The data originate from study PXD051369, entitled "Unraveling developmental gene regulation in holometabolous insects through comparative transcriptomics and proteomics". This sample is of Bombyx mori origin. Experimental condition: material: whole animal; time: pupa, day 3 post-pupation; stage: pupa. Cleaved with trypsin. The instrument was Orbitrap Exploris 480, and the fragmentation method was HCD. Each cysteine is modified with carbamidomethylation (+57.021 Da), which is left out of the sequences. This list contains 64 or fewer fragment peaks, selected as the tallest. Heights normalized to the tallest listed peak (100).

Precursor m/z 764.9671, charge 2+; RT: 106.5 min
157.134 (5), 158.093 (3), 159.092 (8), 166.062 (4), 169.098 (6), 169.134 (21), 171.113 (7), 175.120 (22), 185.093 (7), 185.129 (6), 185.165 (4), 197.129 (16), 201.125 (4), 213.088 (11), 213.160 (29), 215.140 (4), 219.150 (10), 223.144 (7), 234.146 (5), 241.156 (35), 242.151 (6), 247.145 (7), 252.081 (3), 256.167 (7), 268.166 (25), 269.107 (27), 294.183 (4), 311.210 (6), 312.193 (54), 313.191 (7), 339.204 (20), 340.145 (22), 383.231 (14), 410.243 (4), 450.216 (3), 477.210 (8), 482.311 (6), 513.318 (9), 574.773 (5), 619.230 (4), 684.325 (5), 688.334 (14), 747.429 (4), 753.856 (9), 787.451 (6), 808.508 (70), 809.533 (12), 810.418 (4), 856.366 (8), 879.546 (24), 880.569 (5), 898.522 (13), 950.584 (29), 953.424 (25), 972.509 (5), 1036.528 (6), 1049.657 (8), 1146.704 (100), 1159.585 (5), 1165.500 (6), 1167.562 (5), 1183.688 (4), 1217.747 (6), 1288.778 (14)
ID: (ac)-VVAAPVAAPVVPVAAR - fairly high
Modifications: acetylation on the N-terminus
Bonds covered: 9 of 15
Source protein: Putative cuticle protein (BmorCPR70, C0H6R2)
Position in protein: 129-144
Protein's organism: Bombyx mori
Stretches of unproven order: V1-V2, P9-V11, P12-A15
Labelled peaks: y1-NH3 158.093; AP internal 169.098; PV-CO internal 169.134; VA internal 171.113; y1 175.120; PV internal 197.129; a2 213.160; b2-H2O 223.144; b2 241.156; VAA internal 242.151; APV internal 268.166; b3-H2O 294.183; b3 312.193; VAAP internal 339.204; b4 383.231; y5 513.318; y8 808.508; y9 879.546; y10 950.584; y11 1049.657; y12 1146.704; y13 1217.747; y14 1288.778